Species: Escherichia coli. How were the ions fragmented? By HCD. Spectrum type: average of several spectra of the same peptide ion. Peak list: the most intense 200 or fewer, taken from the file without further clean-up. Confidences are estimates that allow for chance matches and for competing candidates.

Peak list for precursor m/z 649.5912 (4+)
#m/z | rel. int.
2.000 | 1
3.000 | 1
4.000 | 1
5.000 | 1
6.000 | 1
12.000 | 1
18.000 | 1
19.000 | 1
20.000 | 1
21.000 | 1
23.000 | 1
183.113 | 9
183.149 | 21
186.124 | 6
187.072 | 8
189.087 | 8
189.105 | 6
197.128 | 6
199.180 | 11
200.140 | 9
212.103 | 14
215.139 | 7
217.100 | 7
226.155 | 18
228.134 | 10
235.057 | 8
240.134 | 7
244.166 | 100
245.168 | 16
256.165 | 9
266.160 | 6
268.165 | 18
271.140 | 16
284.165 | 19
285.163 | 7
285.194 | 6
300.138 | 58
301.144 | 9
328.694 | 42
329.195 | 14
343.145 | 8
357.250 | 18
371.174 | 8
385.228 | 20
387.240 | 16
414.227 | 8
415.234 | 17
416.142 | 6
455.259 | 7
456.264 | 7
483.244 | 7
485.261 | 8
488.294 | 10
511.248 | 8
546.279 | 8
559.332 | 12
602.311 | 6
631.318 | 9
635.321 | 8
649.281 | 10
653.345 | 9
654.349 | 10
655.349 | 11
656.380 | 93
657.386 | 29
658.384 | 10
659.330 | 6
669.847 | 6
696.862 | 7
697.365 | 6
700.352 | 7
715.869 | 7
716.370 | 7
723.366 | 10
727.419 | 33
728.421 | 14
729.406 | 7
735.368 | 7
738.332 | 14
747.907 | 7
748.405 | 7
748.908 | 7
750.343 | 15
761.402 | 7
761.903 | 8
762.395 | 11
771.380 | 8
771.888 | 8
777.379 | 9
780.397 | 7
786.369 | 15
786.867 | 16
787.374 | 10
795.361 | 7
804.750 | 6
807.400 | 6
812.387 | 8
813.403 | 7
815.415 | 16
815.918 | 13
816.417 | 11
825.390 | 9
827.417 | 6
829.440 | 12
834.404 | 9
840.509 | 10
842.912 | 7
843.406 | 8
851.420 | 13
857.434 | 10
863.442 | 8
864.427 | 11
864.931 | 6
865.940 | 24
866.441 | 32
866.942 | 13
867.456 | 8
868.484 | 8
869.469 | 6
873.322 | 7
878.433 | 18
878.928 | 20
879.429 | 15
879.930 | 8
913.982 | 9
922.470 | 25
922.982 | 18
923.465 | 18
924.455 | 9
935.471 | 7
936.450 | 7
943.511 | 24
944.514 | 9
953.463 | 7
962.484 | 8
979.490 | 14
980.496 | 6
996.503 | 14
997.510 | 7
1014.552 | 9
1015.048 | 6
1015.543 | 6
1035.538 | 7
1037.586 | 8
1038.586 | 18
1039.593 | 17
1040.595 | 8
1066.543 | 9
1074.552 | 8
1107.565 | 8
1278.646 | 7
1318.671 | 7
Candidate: ALAQAMHQAGKPLGFMCIAPAMLPK
Assignment confidence: 0.99
Lower-ranked matches: none found
PTMs: none
Chemical formula: C116H191N31O28S4
Intensity explained: 48%
Protein match: Glyoxalase ElbB (elbB, P0ABU5)
Taxon: Escherichia coli
Residues whose order the peaks leave open: A1-A3, Q4-A5, M6-H7, P12-L13, G14-F15, P24-K25
Identified fragments: 226.155 (y2-H2O); 240.134 (internal-APA); 244.166 (y2); 245.168 (y2 isotope); 256.165 (b3); 268.165 (internal-PLG); 271.140 (internal-AQA); 300.138 (internal-PAM); 301.144 (internal-PAM isotope); 328.694 (y6²⁺); 329.195 (y6²⁺ isotope); 357.250 (y3); 371.174 (internal-APAM); 415.234 (internal-PLGF); 455.259 (b5); 488.294 (y4); 546.279 (internal-PLGFM); 559.332 (y5); 631.318 (y12-NH3²⁺); 649.281 (internal-PLGFMC); 656.380 (y6); 657.386 (y6 isotope); 658.384 (y6 2nd isotope); 723.366 (b7); 727.419 (y7); 728.421 (y7 isotope); 761.402 (b15²⁺); 761.903 (b15²⁺ isotope); 762.395 (b15²⁺ 2nd isotope); 834.404 (b8-NH3); 840.509 (y8); 851.420 (b8); 878.433 (b17²⁺); 878.928 (b17²⁺ isotope); 879.429 (b17²⁺ 2nd isotope); 879.930 (b17²⁺ 3rd isotope); 922.470 (b9); 923.465 (b9 isotope); 924.455 (b9 2nd isotope); 943.511 (y9); 944.514 (y9 isotope); 979.490 (b10); 980.496 (b10 isotope); 1074.552 (y10); 1107.565 (b11); 1278.646 (y12)